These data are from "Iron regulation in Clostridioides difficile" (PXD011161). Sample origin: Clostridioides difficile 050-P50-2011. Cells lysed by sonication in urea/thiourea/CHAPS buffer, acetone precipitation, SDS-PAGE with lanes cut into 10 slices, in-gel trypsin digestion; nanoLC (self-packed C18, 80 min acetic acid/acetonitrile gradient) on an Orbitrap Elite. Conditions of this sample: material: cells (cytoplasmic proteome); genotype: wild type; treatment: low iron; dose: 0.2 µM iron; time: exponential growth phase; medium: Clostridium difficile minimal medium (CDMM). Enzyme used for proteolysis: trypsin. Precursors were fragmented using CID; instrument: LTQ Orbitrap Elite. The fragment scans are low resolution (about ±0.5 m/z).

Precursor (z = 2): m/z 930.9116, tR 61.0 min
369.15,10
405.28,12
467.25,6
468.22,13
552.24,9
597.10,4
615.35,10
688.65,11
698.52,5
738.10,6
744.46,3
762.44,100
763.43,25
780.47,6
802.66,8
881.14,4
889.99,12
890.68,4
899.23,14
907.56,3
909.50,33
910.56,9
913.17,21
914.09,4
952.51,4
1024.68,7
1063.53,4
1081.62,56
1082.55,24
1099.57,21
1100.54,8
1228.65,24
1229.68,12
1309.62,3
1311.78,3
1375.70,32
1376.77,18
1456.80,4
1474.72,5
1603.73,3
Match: EQEVFM[+15.9949]GDFPLM[+15.9949]TER, confident, 99%
Modifications: oxidation on M6 and oxidation on M12; Formula: C80H121N19O28S2; Theoretical neutral mass: 1859.8070 Da; Mass error: +0.9 ppm; Matched intensity: 76%; Bonds covered: 10 of 14; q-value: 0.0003; Protein: DNA-directed RNA polymerase subunit beta (rpoB, Q18CF1); Residues: 107-121; Order not shown by the fragments: E1-Q2, P10-L11, T13-R15
Labelled peaks: 762.44 [y6]; 1081.62 [y9]; 909.50 [y7]; 1375.70 [y11]; 1228.65 [y10]; 1099.57 [b9]; 1376.77 [y11 iso1]; 468.22 [b4-H2O]; 405.28 [y3]; 1229.68 [y10 iso1]; 688.65 [y11++]; 615.35 [b5-H2O]; 369.15 [b3-H2O]; 552.24 [y4]; 910.56 [y7 iso1]; 802.66 [y13++]; 1100.54 [b9 iso1]; 1024.68 [y8]; 780.47 [b6]; 738.10 [y12++]; 1474.72 [y12]; 1063.53 [y9-H2O]; 952.51 [b8]; 1309.62 [b11]; 1603.73 [y13]; 744.46 [y6-H2O]